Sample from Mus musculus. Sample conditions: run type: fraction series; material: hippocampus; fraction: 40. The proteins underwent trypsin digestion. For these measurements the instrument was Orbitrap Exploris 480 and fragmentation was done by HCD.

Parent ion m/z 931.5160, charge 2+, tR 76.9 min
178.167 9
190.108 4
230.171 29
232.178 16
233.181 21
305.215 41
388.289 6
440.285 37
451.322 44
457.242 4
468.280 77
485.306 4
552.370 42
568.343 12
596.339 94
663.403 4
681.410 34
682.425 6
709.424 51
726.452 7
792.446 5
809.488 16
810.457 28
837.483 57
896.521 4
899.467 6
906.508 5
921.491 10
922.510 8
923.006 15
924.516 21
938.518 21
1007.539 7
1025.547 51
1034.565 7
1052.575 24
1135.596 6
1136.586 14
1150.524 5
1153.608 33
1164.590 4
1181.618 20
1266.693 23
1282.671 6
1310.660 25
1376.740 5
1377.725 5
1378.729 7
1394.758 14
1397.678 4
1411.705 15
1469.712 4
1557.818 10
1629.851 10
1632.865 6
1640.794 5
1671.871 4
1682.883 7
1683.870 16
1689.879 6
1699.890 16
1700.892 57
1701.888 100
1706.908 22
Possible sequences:
1. [+304.2071]-YQLQSQEETK[+304.2071] 99%
Chemical formula: C69[13C]14H134N16[15N]4O27
Calculated mass: 1861.0078 Da
Intensity explained: 70%
Cleavages seen: 9 of 9
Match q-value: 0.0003
From protein: Neuron navigator 1 (Nav1, Q8CH77)
Position in protein: 948-957
Labelled peaks:
178.167 9 ?
190.108 4 ?
230.171 29 ?
232.178 16 ?
233.181 21 ?
305.215 41 intact tag
388.289 6 ?
440.285 37 a_1
451.322 44 y_1
457.242 4 internal QLQS
468.280 77 b_1
485.306 4 ?
552.370 42 y_2
568.343 12 a_2
596.339 94 b_2
663.403 4 y_3-H2O
681.410 34 y_3
682.425 6 ?
709.424 51 b_3
726.452 7 ?
792.446 5 y_4-H2O
809.488 16 a_4
810.457 28 y_4
837.483 57 b_4
896.521 4 a_5
899.467 6 ?
906.508 5 b_5-H2O
921.491 10 y_5-NH3
922.510 8 precursor-H2O++
923.006 15 precursor-NH3++
924.516 21 b_5
938.518 21 y_5
1007.539 7 y_6-H2O
1025.547 51 y_6
1034.565 7 b_6-H2O
1052.575 24 b_6
1135.596 6 y_7-H2O
1136.586 14 y_7-NH3
1150.524 5 ?
1153.608 33 y_7
1164.590 4 b_7-NH3
1181.618 20 b_7
1266.693 23 y_8
1282.671 6 a_8
1310.660 25 b_8
1376.740 5 y_9-H2O
1377.725 5 y_9-NH3
1378.729 7 y_9-NH3 isotope
1394.758 14 y_9
1397.678 4 ?
1411.705 15 b_9
1469.712 4 ?
1557.818 10 ?
1629.851 10 ?
1632.865 6 ?
1640.794 5 ?
1671.871 4 ?
1682.883 7 ?
1683.870 16 ?
1689.879 6 ?
1699.890 16 ?
1700.892 57 ?
1701.888 100 ?
1706.908 22 ?